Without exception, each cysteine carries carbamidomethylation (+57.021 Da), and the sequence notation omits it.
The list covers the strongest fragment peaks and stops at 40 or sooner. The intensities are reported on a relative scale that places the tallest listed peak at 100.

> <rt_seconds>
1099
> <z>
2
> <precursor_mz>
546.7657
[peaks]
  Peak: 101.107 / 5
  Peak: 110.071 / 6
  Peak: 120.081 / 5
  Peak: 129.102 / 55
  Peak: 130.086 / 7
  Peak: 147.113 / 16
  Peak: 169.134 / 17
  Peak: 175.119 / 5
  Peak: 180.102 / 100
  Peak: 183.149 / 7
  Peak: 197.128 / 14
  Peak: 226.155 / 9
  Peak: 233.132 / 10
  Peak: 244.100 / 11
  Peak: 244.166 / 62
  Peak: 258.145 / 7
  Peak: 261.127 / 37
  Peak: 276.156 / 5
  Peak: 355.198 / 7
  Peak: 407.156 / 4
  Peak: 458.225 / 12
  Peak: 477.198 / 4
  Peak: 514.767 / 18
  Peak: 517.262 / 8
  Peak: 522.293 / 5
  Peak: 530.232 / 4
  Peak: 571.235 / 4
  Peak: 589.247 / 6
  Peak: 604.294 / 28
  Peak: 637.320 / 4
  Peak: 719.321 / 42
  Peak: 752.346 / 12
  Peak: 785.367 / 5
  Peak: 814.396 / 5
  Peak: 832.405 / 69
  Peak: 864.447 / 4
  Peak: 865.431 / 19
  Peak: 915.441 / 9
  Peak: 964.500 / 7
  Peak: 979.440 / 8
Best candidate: LM[+15.9949]LDSGSEPK
Assignment confidence: confident
Next best: none
Modifications: oxidation on M2
Intensity explained: 63%
Bond coverage: 7 of 9
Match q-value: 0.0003
Neutral mass: 1091.517 Da
Order taken from the database: G6-E8
Peak labels: 101.107 [imm K] | 129.102 [y1-H2O] | 130.086 [y1-NH3] | 147.113 [y1] | 197.128 [b2-CH4SO] | 226.155 [y2-H2O] | 233.132 [a2] | 244.166 [y2] | 261.127 [b2] | 355.198 [y3-H2O] | 514.767 [prec-CH4SO 2+] | 517.262 [y5] | 604.294 [y6] | 719.321 [y7] | 785.367 [b8-CH4SO] | 814.396 [y8-H2O] | 832.405 [y8] | 915.441 [y9-CH4SO] | 979.440 [y9]

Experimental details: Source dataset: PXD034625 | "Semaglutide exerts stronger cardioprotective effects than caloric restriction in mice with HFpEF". The sample was obtained from Mus musculus. Experimental condition: material: blood plasma. Proteins were proteolysed with trypsin. Acquired with HCD fragmentation.